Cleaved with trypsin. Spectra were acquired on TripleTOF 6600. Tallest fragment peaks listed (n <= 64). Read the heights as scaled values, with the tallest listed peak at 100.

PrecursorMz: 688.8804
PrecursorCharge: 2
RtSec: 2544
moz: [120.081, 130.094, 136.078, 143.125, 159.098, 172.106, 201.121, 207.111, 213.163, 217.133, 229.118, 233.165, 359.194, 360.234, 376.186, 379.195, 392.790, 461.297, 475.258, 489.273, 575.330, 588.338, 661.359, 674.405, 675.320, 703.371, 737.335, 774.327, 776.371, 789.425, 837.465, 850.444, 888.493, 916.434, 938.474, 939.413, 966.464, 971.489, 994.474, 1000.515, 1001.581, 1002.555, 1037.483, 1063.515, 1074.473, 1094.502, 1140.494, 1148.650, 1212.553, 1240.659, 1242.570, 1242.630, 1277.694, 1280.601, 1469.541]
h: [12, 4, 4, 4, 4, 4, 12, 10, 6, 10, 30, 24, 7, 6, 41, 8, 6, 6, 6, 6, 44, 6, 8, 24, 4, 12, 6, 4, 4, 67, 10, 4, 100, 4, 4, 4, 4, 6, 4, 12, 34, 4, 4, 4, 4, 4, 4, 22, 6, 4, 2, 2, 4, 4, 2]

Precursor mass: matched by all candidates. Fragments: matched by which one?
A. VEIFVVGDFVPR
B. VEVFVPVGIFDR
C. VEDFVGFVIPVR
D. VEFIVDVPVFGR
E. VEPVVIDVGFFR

Choice D (VEFIVDVPVFGR).

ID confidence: 0.99
Fragment matches: y_8 (888.493); y_7 (789.425); y_5 (575.330); b_3 (376.186); y_9 (1001.581); b_2 (229.118); y_6 (674.405); y_10 (1148.650); imm(F) (120.081); a_2 (201.121); b_6 (703.371); int FIVD (475.258); b_4 (489.273); b_5 (588.338); y_11 (1277.694)